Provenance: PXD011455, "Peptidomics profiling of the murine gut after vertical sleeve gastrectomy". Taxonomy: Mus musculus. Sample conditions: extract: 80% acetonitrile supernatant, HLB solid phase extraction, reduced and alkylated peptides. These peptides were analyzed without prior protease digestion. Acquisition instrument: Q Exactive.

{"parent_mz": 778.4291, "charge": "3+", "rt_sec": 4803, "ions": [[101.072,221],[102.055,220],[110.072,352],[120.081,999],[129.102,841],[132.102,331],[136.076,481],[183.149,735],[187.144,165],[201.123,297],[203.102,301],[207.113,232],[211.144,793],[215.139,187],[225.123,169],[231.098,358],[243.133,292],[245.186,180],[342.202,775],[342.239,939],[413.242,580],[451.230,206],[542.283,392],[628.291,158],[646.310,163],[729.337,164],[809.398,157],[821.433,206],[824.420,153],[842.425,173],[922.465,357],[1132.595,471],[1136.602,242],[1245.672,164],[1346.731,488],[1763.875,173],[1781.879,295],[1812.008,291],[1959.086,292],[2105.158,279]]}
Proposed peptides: {"TESQSLTLTDVENLHLPLPLL": "very likely"}
Mods: none
Formula: C104H173N25O35
Calculated monoisotopic mass: 2332.2526 Da
Precursor mass error: +5.5 ppm
Explained intensity: 28%
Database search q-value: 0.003
Protein match: Beta-casein (CSN2, P02666)
Position in protein: 135-155
Species: Bos taurus
Neutral mass: 2332.265 Da
Residues the ladder does not order: T1-E2, S3-L6, T7-L16, P17-L18
Matched peaks:
132.102  y1
245.186  y2
342.239  y3
231.098  b2
646.310  b6
1781.879  b16
628.291  b6-H2O
729.337  b7-H2O
842.425  b8-H2O
1763.875  b16-H2O
203.102  a2
101.072  imm Q
102.055  imm E
110.072  imm H